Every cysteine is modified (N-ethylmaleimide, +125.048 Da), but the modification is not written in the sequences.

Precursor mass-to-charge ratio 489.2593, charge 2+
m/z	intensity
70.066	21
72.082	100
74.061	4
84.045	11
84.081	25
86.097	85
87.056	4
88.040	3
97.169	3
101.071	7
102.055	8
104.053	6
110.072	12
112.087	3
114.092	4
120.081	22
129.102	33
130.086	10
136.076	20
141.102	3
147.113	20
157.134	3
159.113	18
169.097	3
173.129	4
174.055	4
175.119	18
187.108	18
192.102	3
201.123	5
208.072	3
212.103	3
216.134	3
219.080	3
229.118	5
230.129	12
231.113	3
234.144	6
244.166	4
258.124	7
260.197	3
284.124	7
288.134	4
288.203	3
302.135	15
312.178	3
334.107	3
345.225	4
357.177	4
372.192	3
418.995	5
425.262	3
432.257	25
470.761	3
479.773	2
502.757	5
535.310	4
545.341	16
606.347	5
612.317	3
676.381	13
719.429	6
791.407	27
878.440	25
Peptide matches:
  VSDMISGLR	confident, 99%
Modifications: none; Formula: C40H72N12O14S; Precursor mass error: +2.9 ppm; Share of listed intensity explained: 56%; Cleavages seen: 8 of 8; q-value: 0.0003; Protein match: Presequence protease, mitochondrial (CG3107, Q9V9E3); Position in protein: 492-500
Peak labels: y1 = 175.119, y2 = 288.203, y3 = 345.225, y4 = 432.257, y5 = 545.341, y6 = 676.381, y7 = 791.407, y8 = 878.440, b2 = 187.108, b3 = 302.135, b2-18 = 169.097, b3-18 = 284.124, a2 = 159.113, internal IS-28 = 173.129, internal IS = 201.123, internal SDM = 334.107, imm. V = 72.082, imm. L/I = 86.097, imm. D = 88.040, imm. M = 104.053, imm. R-17 = 112.087

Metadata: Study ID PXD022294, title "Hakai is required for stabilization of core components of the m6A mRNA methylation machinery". The material is from Drosophila melanogaster. Sample details: strain: S2R+; material: cells; genotype: control knockdown (lacZ dsRNA). Proteins were digested with trypsin. Fragmentation: HCD; instrument: Q Exactive Plus.